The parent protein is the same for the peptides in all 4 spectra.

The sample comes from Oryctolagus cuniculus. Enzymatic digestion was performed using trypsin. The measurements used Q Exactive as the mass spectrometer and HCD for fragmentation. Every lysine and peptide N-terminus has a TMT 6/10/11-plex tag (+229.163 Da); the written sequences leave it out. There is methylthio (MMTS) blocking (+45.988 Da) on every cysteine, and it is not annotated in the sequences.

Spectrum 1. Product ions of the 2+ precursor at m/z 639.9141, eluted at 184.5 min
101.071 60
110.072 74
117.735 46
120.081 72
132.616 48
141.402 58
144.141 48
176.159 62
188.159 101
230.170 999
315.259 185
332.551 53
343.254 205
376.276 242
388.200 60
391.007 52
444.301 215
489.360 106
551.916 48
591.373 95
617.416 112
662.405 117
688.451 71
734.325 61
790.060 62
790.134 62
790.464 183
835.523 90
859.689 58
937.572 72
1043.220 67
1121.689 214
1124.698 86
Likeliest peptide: LTFAQLK, 0.99
Identified fragments: 101.071 = immonium Q, 120.081 = immonium F, 230.170 = intact tag, 315.259 = a_1, 343.254 = b_1, 376.276 = y_1, 444.301 = b_2, 489.360 = y_2, 591.373 = b_3, 617.416 = y_3, 662.405 = b_4, 688.451 = y_4, 790.464 = b_5, 835.523 = y_5

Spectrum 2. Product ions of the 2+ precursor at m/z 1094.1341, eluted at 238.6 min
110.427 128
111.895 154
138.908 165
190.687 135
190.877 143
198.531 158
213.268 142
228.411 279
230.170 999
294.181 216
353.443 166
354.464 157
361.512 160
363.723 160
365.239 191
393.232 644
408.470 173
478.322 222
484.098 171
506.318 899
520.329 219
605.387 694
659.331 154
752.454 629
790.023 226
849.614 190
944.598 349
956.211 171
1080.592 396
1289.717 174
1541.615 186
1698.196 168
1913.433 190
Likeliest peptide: YIVFVNDYPLTISGK, 0.99
Identified fragments: 230.170 = intact tag, 365.239 = a_1, 393.232 = b_1, 478.322 = a_2, 506.318 = b_2, 520.329 = y_3, 605.387 = b_3, 752.454 = b_4, 944.598 = y_7, 1080.592 = b_7

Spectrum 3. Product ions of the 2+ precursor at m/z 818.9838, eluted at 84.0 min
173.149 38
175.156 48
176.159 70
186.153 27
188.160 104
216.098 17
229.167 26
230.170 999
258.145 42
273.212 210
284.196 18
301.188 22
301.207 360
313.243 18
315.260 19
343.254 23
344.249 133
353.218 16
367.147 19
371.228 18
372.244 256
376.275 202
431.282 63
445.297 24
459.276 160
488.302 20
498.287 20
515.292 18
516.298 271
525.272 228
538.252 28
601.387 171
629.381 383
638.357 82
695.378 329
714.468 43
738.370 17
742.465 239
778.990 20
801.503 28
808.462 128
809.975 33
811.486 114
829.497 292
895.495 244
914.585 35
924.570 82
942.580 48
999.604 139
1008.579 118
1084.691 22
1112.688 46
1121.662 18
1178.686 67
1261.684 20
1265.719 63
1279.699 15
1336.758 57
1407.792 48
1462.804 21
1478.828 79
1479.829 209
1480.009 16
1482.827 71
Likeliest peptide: AASGLLSIGLCK, 0.99
Identified fragments: 216.098 = ASG internal, 230.170 = intact tag, 258.145 = SGL internal, 273.212 = a_1, 284.196 = GLL internal, 301.207 = b_1, 344.249 = a_2, 371.228 = SGLL internal, 372.244 = b_2, 376.275 = y_1, 431.282 = a_3, 459.276 = b_3, 488.302 = a_4, 498.287 = b_4-H2O, 516.298 = b_4, 525.272 = y_2, 601.387 = a_5, 629.381 = b_5, 638.357 = y_3, 695.378 = y_4, 714.468 = a_6, 742.465 = b_6, 801.503 = a_7, 808.462 = y_5, 809.975 = precursor-H2O^2, 811.486 = b_7-H2O, 829.497 = b_7, 895.495 = y_6, 914.585 = a_8, 924.570 = b_8-H2O, 942.580 = b_8, 999.604 = b_9, 1008.579 = y_7, 1084.691 = a_10, 1112.688 = b_10, 1121.662 = y_8, 1178.686 = y_9, 1261.684 = b_11, 1265.719 = y_10, 1336.758 = y_11

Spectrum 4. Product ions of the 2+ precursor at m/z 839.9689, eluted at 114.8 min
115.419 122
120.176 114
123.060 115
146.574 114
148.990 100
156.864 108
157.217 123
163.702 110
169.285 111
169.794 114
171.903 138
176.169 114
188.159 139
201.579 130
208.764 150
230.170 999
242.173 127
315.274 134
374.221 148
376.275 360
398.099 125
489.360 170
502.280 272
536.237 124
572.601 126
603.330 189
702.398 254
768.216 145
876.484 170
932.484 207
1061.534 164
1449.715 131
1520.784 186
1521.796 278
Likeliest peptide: SGQTVTEEEIK, 0.99
Identified fragments: 230.170 = intact tag, 374.221 = b_2, 376.275 = y_1, 489.360 = y_2, 502.280 = b_3, 603.330 = b_4, 702.398 = b_5, 876.484 = y_5, 932.484 = b_7, 1061.534 = b_8

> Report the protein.
Medium-chain acyl-CoA ligase ACSF2, mitochondrial (ACSF2, G1SI37).

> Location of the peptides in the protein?
LTFAQLK (100-106), AASGLLSIGLCK (112-123), SGQTVTEEEIK (560-570), YIVFVNDYPLTISGK (585-599).

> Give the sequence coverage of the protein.
45 of 615 residues; coverage 7%.